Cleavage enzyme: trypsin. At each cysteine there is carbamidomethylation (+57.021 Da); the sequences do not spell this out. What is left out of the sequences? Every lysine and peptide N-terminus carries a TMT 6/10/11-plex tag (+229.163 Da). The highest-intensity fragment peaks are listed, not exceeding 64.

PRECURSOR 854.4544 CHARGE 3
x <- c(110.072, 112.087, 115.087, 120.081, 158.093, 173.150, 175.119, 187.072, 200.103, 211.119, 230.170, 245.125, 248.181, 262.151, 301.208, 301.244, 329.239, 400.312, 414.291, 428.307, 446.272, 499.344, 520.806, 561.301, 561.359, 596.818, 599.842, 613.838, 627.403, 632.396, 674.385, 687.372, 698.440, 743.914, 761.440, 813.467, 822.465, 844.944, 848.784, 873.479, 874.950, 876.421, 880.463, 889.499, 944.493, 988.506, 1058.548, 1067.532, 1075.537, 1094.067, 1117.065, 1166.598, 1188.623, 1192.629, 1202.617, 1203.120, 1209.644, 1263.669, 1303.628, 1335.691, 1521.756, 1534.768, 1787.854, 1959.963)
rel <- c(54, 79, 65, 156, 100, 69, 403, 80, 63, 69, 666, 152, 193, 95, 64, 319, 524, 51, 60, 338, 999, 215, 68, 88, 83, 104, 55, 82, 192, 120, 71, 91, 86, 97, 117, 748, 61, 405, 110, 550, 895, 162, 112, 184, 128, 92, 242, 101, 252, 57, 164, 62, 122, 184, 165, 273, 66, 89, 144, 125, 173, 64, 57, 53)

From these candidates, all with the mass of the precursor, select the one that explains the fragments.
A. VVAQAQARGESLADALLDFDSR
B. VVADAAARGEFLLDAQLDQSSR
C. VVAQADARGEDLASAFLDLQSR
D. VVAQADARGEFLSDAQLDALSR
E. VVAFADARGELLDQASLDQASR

Select D (VVAQADARGEFLSDAQLDALSR).

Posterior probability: 0.99
Peaks accounted for:
175.119 → y1 +R
262.151 → y2 +S
446.272 → y4 +AL
561.301 → y5 +D
674.385 → y6 +L
873.479 → y8 +AQ
988.506 → y9 +D
1075.537 → y10 +S
1188.623 → y11 +L
1335.691 → y12 +F
1521.756 → y14 +GE
874.950 → y16++ +AR
1067.532 → y20++
1117.065 → y21++ +V
329.239 → b1 +V
428.307 → b2 +V
499.344 → b3 +A
627.403 → b4 +Q
698.440 → b5 +A
813.467 → b6 +D
520.806 → b8++ +AR
613.838 → b10++ +GE
687.372 → b11++ +F
743.914 → b12++ +L
844.944 → b14++ +SD
880.463 → b15++ +A
944.493 → b16++ +Q
1058.548 → b18++ +LD
1094.067 → b19++ +A
158.093 → y1-NH3
245.125 → y2-NH3
1209.644 → b10-NH3
301.244 → a1
400.312 → a2
848.784 → parent-NH3+++
187.072 → internal AD
200.103 → internal AQ
112.087 → immonium R-NH3
120.081 → immonium F
230.170 → cleaved tag